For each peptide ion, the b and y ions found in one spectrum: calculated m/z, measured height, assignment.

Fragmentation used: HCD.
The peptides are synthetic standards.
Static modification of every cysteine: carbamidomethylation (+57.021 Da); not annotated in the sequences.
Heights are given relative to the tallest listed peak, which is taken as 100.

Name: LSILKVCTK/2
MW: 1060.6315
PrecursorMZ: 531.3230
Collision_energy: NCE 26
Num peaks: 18
147.113 12 y1
201.123 30 b2
248.160 8 y2
314.207 24 b3
374.723 8 y6²⁺
408.191 15 y3
427.292 13 b4
431.265 83 y7²⁺
474.781 100 y8²⁺
507.260 44 y4
555.386 3 b5
635.354 74 y5
654.455 8 b6
748.439 85 y6
814.486 4 b7
861.523 34 y7
915.533 6 b8
948.555 16 y8

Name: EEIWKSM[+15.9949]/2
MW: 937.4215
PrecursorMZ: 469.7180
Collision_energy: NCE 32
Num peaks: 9
166.053 6 y1
253.085 30 y2
259.092 26 b2
284.133 2 y4²⁺
340.675 9 y5²⁺
381.180 71 y3
567.260 100 y4
680.344 23 y5
809.386 2 y6

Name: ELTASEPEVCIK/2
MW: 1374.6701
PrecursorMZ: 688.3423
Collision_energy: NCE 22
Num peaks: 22
147.113 7 y1
243.134 20 b2
260.197 3 y2
344.182 13 b3
373.199 2 y6²⁺
415.219 8 b4
420.228 14 y3
481.237 2 y8²⁺
502.251 6 b5
516.755 2 y9²⁺
519.296 4 y4
567.279 23 y10²⁺
623.821 2 y11²⁺
631.293 13 b6
648.339 2 y5
745.391 100 y6
874.434 22 y7
956.457 2 b9
961.466 44 y8
1032.503 20 y9
1133.551 22 y10
1229.572 1 b11

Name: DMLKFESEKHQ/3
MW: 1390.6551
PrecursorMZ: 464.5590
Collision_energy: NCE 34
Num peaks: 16
147.076 100 y1
247.075 34 b2
284.135 57 y2
314.656 14 y5²⁺
360.159 8 b3
412.230 23 y3
452.712 14 y7²⁺
516.759 77 y8²⁺
541.273 9 y4
573.301 68 y9²⁺
628.305 33 y5
635.322 6 b5
638.821 8 y10²⁺
757.348 24 y6
764.365 4 b6
904.416 66 y7

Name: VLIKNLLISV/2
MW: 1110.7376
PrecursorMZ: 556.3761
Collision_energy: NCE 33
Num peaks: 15
118.086 21 y1
205.118 100 y2
213.160 22 b2
318.202 5 y3
326.244 5 b3
397.779 1 b7²⁺
497.837 2 b9²⁺
568.382 9 b5
681.466 44 b6
786.508 5 y7
794.550 60 b7
899.592 7 y8
907.634 18 b8
994.666 3 b9
1012.677 1 y9

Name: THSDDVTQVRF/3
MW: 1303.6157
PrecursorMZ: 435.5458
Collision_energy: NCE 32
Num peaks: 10
166.086 49 y1
239.114 67 b2
322.187 15 y2
326.146 8 b3
421.256 54 y3
441.173 10 b4
549.314 81 y4
556.200 100 b5
650.362 58 y5
655.268 24 b6

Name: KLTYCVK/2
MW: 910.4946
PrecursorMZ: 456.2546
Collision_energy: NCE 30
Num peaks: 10
147.113 35 y1
242.186 11 b2
246.181 14 y2
406.212 28 y3
506.297 4 b4
569.275 19 y4
666.328 8 b5
670.323 100 y5
765.396 14 b6
783.407 72 y6

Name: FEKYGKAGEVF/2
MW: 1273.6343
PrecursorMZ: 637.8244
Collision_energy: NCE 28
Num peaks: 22
166.086 27 y1
265.155 24 y2
277.118 49 b2
405.213 15 b3
441.229 1 b8²⁺
499.769 100 y9²⁺
505.751 24 b9²⁺
522.256 3 y5
555.285 89 b10²⁺
564.290 22 y10²⁺
568.277 24 b4
625.298 5 b5
650.351 5 y6
707.372 37 y7
753.393 6 b6
824.430 5 b7
870.436 52 y8
881.452 2 b8
998.531 31 y9
1010.494 14 b9
1109.563 8 b10
1127.573 3 y10

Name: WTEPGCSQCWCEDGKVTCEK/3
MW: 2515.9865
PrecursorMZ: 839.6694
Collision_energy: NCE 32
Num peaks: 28
147.113 7 y1
276.155 5 y2
288.134 15 b2
411.213 5 y7²⁺
417.177 5 b3
436.186 19 y3
468.726 2 y8²⁺
533.248 2 y9²⁺
537.234 32 y4
613.263 7 y10²⁺
636.302 21 y5
706.303 5 y11²⁺
764.397 3 y6
786.318 11 y12²⁺
821.419 30 y7
850.347 4 y13²⁺
893.863 18 y14²⁺
936.445 12 y8
973.879 7 y15²⁺
1002.389 14 y16²⁺
1050.916 100 y17²⁺
1065.488 12 y9
1106.403 12 b9
1115.437 6 y18²⁺
1165.961 5 y19²⁺
1225.519 16 y10
1411.598 9 y11
1571.629 7 y12

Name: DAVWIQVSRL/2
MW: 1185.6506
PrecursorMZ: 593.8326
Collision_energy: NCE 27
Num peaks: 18
132.102 1 y1
187.071 34 b2
286.140 43 b3
288.203 7 y2
358.227 2 y6²⁺
375.235 18 y3
451.266 17 y7²⁺
472.219 32 b4
474.303 23 y4
500.801 7 y8²⁺
585.303 12 b5
602.362 91 y5
713.362 3 b6
715.446 89 y6
812.430 3 b7
901.525 100 y7
1000.594 7 y8
1055.563 1 b9

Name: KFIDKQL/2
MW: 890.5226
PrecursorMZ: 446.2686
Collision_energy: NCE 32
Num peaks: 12
132.102 32 y1
260.160 36 y2
276.171 28 b2
316.692 12 b5²⁺
380.721 12 b6²⁺
388.255 40 y3
389.255 36 b3
503.282 48 y4
504.282 100 b4
616.366 40 y5
760.435 8 b6
763.435 40 y6

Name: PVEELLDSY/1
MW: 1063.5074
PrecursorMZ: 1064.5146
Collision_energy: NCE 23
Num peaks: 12
197.128 3 b2
326.171 13 b3
384.140 1 y3
455.214 37 b4
497.224 2 y4
568.298 81 b5
610.308 7 y5
681.382 81 b6
739.351 8 y6
796.409 100 b7
868.393 7 y7
883.441 61 b8

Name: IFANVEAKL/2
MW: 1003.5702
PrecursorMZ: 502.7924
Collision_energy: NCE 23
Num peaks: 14
132.102 3 y1
260.197 6 y2
261.160 43 b2
331.234 7 y3
332.197 7 b3
437.245 4 b8²⁺
446.240 10 b4
460.277 9 y4
545.308 3 b5
559.345 6 y5
673.388 16 y6
744.425 100 y7
873.483 2 b8
891.493 35 y8